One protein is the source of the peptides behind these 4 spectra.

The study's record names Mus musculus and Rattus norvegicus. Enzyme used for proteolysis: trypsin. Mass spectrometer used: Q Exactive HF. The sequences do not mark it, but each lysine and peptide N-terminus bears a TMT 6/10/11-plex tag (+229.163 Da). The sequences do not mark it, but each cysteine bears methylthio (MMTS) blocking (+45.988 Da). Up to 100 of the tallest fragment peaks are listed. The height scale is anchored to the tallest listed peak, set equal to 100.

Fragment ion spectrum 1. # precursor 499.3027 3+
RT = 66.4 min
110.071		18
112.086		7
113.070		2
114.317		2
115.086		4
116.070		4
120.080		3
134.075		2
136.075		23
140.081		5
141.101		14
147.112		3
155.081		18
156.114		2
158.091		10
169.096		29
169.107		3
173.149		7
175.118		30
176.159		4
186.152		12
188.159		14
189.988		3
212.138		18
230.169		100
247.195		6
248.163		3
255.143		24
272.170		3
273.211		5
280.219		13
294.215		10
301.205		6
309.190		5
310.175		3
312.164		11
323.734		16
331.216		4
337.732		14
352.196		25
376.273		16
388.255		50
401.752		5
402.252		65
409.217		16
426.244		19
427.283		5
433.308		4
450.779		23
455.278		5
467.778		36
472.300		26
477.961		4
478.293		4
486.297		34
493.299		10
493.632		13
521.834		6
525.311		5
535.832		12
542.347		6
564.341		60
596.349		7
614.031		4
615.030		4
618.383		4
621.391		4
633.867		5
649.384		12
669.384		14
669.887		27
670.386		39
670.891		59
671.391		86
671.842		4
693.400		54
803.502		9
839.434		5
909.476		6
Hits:
  KSEPAVGPPR - 99%
Peak identities:
y1: 175.118
y2: 272.170
y4: 426.244
y5: 525.311
y6: 596.349
y7: 693.400
y9: 909.476
b1^2: 294.215
b2^2: 337.732
b3: 803.502
b3^2: 402.252
b4^2: 450.779
b5^2: 486.297
b6^2: 535.832
b7^2: 564.341
y1-NH3: 158.091
y2-NH3: 255.143
y3-NH3: 352.196
y4-NH3: 409.217
p-H2O^3: 493.299
p-NH3^3: 493.632
imm(R-NH3): 112.086
tag ion: 230.169

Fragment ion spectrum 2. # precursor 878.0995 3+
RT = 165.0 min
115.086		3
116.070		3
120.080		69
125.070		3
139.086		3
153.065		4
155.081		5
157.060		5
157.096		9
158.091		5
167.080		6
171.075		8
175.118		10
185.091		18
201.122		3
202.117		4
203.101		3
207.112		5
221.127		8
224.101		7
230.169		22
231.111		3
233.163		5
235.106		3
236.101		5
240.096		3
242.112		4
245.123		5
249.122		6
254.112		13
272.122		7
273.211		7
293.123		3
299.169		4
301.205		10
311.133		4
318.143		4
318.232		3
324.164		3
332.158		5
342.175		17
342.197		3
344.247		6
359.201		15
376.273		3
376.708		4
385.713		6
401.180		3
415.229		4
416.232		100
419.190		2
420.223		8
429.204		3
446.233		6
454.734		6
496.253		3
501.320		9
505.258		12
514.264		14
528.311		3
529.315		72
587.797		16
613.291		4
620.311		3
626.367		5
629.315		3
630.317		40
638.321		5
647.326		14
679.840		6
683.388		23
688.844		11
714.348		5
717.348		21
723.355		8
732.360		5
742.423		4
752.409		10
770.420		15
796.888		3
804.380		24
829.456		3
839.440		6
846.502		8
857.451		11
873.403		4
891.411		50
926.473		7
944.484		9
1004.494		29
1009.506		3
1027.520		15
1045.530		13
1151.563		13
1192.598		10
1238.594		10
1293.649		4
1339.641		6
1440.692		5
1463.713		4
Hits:
  ADLPGSSSTFTTSFISSSPSSPSR - 99%
Peak identities:
y1: 175.118
y3: 359.201
y4: 446.233
y6: 630.317
y7: 717.348
y8: 804.380
y9: 891.411
y10: 1004.494
y11: 1151.563
y12: 1238.594
y13: 1339.641
y14: 1440.692
b1: 301.205
b2: 416.232
b3: 529.315
b4: 626.367
b5: 683.388
b6: 770.420
b7: 857.451
b8: 944.484
b9: 1045.530
b10: 1192.598
b11: 1293.649
y1-NH3: 158.091
y2-NH3: 245.123
y3-NH3: 342.175
y4-NH3: 429.204
y6-NH3: 613.291
y9-H2O: 873.403
b6-H2O: 752.409
b7-H2O: 839.440
b8-H2O: 926.473
b9-H2O: 1027.520
b13-H2O: 1463.713
a1: 273.211
a3: 501.320
a6: 742.423
a7: 829.456
int PG: 155.081
int SP-CO: 157.096
int SP-H2O: 167.080
int SP: 185.091
int IS: 201.122
int TT: 203.101
int SF-CO: 207.112
int TF-CO: 221.127
int PGS-H2O: 224.101
int TF-H2O: 231.111
int SF: 235.106
int PGS: 242.112
int TF: 249.122
int SSP-H2O: 254.112
int SSP: 272.122
imm(F): 120.080
tag ion: 230.169

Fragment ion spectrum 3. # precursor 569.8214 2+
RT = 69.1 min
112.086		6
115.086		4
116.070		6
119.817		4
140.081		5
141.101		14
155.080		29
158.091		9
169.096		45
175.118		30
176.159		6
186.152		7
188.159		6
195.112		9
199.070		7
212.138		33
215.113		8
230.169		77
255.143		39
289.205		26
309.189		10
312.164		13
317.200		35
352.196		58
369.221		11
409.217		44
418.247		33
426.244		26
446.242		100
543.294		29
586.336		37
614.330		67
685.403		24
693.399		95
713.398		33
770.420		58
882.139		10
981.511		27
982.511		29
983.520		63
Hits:
  SEPAVGPPR - 99%
Peak identities:
y1: 175.118
y3: 369.221
y4: 426.244
y7: 693.399
b1: 317.200
b2: 446.242
b3: 543.294
b4: 614.330
b5: 713.398
b6: 770.420
y1-NH3: 158.091
y2-NH3: 255.143
y3-NH3: 352.196
y4-NH3: 409.217
a1: 289.205
a2: 418.247
a4: 586.336
a5: 685.403
int PA-CO: 141.101
int GP: 155.080
int PA: 169.096
int PP: 195.112
imm(R-NH3): 112.086
tag ion: 230.169

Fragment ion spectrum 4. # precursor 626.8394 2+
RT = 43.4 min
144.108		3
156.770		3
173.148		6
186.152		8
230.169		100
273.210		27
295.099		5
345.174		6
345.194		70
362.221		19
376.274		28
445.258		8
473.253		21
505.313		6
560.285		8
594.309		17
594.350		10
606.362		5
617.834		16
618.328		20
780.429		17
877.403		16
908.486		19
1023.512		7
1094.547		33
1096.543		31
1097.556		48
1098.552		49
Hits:
  DQSSTEK - 99%
Peak identities:
y1: 376.274
y2: 505.313
y3: 606.362
y5: 780.429
y6: 908.486
b1: 345.194
b2: 473.253
b3: 560.285
b6: 877.403
a2: 445.258
p-H2O^2: 617.834
p-NH3^2: 618.328
tag ion: 230.169

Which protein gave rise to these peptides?
Sorbin and SH3 domain-containing protein 2 (Sorbs2, O35413, Rattus norvegicus).

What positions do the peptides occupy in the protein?
DQSSTEK (279-285), KSEPAVGPPR (353-362), SEPAVGPPR (354-362), ADLPGSSSTFTTSFISSSPSSPSR (377-400).

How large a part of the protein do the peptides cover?
3% coverage, from 41 of 1196 residues.